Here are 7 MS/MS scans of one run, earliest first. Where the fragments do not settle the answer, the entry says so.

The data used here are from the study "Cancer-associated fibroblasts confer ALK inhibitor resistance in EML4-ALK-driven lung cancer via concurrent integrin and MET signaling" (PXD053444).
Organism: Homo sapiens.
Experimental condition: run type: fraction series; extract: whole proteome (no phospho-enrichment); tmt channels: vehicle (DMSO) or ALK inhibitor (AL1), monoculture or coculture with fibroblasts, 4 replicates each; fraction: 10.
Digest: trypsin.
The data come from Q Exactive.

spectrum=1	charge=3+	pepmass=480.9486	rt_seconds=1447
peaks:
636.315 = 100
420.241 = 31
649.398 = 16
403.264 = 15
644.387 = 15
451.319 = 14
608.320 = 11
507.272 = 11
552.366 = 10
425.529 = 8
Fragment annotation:
451.319 y(1)
552.366 y(2)
403.264 y(4)++
420.241 b(1)
507.272 b(2)
636.315 b(3)
608.320 a(3)
Call: [TMTpro]-DSEPRTK[TMTpro]
Assignment confidence: 90%
Species: Homo sapiens; Order taken from the database: P4-R5

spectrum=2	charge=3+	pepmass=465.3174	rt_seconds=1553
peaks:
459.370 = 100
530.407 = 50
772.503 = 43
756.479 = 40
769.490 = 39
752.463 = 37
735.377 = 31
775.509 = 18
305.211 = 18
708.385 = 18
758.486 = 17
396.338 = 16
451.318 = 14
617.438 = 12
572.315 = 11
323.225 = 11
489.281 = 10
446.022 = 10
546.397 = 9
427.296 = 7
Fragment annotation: none made
Call: not identified

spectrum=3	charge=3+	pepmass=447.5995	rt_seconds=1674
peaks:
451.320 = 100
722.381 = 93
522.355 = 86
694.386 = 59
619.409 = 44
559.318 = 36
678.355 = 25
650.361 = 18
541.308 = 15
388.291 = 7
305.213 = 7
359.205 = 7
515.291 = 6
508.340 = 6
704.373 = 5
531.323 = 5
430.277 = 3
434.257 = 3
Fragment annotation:
451.320 y(1)
522.355 y(2)
619.409 y(3)
722.381 b(4)
704.373 b(4)-H2O
694.386 a(4)
305.213 tag ion
Call: [TMTpro]-ASMQPAK[TMTpro]
Assignment confidence: 60%

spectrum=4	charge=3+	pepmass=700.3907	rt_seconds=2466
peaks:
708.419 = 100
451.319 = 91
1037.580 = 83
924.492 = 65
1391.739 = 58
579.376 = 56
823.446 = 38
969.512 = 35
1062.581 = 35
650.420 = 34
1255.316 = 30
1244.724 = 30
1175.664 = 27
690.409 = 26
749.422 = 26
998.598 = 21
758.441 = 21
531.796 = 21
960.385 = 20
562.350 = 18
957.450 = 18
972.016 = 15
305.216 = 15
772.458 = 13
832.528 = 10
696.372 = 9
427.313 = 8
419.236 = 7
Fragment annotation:
451.319 y(1)
579.376 y(2)
708.419 y(3)
823.446 y(4)
924.492 y(5)
1037.580 y(6)
1062.581 b(7)
531.796 b(7)++
1175.664 b(8)
1391.739 b(10)
696.372 b(10)++
562.350 y(2)-NH3
690.409 y(3)-H2O
772.458 b(4)-NH3
Call: [TMTpro]-QRSLASDITDEQK[TMTpro]
Assignment confidence: 98%
Species: Homo sapiens; Order taken from the database: Q1-D7

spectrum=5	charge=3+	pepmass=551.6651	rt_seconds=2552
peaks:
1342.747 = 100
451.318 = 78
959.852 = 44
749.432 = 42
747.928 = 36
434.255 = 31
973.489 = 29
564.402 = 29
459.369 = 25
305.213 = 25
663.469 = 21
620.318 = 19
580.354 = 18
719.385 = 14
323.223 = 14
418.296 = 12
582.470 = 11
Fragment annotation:
451.318 y(1)
564.402 y(2)
663.469 y(3)
434.255 b(1)
620.318 b(3)
719.385 b(4)
973.489 b(6)-NH3
305.213 tag ion
Call: [TMTpro]-EEGVRDVLK[TMTpro]
Assignment confidence: 95%
Species: Homo sapiens; Order taken from the database: E2-G3, R5-D6

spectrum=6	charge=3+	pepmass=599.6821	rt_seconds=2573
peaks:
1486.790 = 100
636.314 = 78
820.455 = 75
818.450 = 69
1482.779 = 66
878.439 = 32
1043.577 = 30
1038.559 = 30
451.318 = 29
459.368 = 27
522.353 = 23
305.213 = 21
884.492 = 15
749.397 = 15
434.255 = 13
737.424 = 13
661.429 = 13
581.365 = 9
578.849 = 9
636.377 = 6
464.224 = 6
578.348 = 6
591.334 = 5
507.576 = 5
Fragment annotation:
451.318 y(1)
522.353 y(2)
581.365 y(7)++
434.255 b(1)
636.314 b(3)
749.397 b(4)
878.439 b(5)
661.429 y(3)-NH3
305.213 tag ion
Call: [TMTpro]-ESDIEQLRAK[TMTpro]
Assignment confidence: 95%
Species: Homo sapiens; Order taken from the database: S2-D3, Q6-R8

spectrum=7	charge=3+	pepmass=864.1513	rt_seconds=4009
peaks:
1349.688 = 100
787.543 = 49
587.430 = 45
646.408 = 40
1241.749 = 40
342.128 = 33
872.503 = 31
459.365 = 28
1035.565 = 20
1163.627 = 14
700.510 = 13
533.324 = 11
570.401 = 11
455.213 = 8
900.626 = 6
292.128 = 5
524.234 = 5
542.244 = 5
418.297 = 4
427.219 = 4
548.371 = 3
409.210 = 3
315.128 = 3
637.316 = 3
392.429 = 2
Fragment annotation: none made
Call: no confident match